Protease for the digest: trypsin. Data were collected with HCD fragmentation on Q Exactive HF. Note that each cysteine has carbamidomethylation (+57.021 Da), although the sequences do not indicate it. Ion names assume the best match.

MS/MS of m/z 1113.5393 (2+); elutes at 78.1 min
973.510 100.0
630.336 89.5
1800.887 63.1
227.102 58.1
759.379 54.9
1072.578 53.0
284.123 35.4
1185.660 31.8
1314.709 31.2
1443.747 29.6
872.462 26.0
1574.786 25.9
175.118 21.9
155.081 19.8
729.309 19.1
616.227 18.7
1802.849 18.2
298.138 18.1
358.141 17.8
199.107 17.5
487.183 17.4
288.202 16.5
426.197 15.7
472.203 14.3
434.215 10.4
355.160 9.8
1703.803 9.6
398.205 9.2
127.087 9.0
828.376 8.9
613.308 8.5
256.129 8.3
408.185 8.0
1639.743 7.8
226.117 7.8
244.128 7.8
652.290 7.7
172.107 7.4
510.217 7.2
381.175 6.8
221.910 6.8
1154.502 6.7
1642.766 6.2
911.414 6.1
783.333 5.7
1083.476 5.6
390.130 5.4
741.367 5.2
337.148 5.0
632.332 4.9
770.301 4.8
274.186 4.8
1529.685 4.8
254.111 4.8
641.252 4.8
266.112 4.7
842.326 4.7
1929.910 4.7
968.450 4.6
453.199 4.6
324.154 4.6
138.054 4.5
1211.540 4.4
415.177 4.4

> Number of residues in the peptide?
20 residues long.

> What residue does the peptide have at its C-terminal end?
That is arginine (R).

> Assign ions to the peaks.
| m/z | ion |
|---|---|
| 175.118 | y1 |
| 274.186 | y2 |
| 434.215 | y3 |
| 630.336 | y5 |
| 759.379 | y6 |
| 872.462 | y7 |
| 973.510 | y8 |
| 1072.578 | y9 |
| 1185.660 | y10 |
| 1314.709 | y11 |
| 1443.747 | y12 |
| 1574.786 | y13 |
| 1800.887 | y15 |
| 1929.910 | y16 |
| 426.197 | b5 |
| 652.290 | b7 |
| 783.333 | b8 |
| 1154.502 | b11 |
| 613.308 | y5-NH3 |
| 741.367 | y6-H2O |
| 408.185 | b5-H2O |
| 172.107 | a3 |
| 398.205 | a5 |
| 127.087 | internal GP-CO |
| 155.081 | internal GP |
| 199.107 | internal PE-CO |
| 226.117 | internal AGP |
| 227.102 | internal PE |
| 266.112 | internal GPE-H2O |
| 284.123 | internal GPE |
| 324.154 | internal PEP |
| 355.160 | internal AGPE |
| 358.141 | internal PEM |
| 381.175 | internal GPEP |
| 390.130 | internal EME |
| 453.199 | internal PEPE |
| 487.183 | internal EPEM |
| 616.227 | internal PEMEE |
| 729.309 | internal PEMEEL |

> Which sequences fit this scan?
1. AAGPEPEMEELVTIEPVCVR, 0.99

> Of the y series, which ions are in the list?
y1, y2, y3, y5, y6, y7, y8, y9, y10, y11, y12, y13, y15 and y16.

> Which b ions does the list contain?
b5, b7, b8 and b11.

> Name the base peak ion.
The m/z 973.510 peak is y8, meaning the last 8 residues (TIEPVCVR), charge 1+.